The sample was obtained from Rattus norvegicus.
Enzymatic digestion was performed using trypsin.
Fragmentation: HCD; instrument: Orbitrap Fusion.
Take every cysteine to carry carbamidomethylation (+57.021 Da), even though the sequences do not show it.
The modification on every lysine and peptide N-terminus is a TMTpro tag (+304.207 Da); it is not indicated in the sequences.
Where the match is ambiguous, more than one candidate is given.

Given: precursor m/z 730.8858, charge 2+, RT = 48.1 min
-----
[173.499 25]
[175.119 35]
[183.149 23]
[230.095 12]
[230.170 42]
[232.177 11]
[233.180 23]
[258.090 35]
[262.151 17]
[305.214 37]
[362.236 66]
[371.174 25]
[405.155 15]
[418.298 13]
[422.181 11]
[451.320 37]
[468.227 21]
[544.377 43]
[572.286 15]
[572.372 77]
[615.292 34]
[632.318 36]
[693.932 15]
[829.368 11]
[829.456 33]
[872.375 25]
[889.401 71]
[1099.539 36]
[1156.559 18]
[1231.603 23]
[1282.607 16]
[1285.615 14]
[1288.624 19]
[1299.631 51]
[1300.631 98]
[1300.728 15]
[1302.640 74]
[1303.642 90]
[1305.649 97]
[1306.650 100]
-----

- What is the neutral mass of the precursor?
  By the relation M = (m/z − 1.00728) × 2, M is 1459.757 Da.

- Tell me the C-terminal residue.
  R (arginine).

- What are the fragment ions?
  - y1 +R, 175.119
- y2 +S, 262.151
- y3 +C, 422.181
- y5 +PL, 632.318
- y7 +PC, 889.401
- y9 +PL, 1099.539
- b1 +G, 362.236
- b3 +PL, 572.372
- b5 +PC, 829.456
- y3-17, 405.155
- y5-17, 615.292
- y7-17, 872.375
- a3, 544.377
- internal LPC, 371.174
- internal PLPC, 468.227
- intact tag, 305.214

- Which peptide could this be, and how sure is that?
    GPLPCPLCSR (confidence 0.99)